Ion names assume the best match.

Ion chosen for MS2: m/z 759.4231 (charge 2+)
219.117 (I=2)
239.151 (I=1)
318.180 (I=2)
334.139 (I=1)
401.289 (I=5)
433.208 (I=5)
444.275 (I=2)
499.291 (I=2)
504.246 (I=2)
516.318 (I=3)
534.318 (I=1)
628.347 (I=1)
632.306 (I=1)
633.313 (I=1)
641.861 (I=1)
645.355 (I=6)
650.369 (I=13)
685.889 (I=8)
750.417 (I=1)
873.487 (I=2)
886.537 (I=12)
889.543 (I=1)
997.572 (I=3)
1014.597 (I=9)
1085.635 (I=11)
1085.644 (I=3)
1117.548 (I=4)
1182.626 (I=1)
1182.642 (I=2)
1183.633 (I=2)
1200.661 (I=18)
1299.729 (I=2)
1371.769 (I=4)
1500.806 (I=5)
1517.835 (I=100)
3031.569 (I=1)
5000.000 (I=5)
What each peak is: 401.289 y3 | 516.318 y4 | 645.355 y5 | 886.537 y7 | 1014.597 y8 | 1085.635 y9 | 1200.661 y10 | 1299.729 y11 | 650.369 y11(2+) | 685.889 y12(2+) | 219.117 b2 | 318.180 b3 | 433.208 b4 | 504.246 b5 | 632.306 b6 | 873.487 b8 | 1117.548 b10 | 499.291 y4-NH3 | 997.572 y8-NH3 | 534.318 y9-H2O(2+) | 1182.642 y10-H2O | 1183.633 y10-NH3 | 641.861 y11-NH3(2+) | 750.417 precursor-H2O(2+) | 1517.835 precursor
Putative IDs:
* FAVDAQKLEDLIR (prob. 0.99)
PTMs: none | Elemental formula: C68H112N18O21 | Theoretical neutral mass: 1516.8249 Da | Explained intensity: 89%

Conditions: The sample was prepared from Adineta vaga. Experimental condition: material: whole animal soluble protein extract. The digesting enzyme was trypsin. Mass spectrometer: timsTOF Pro.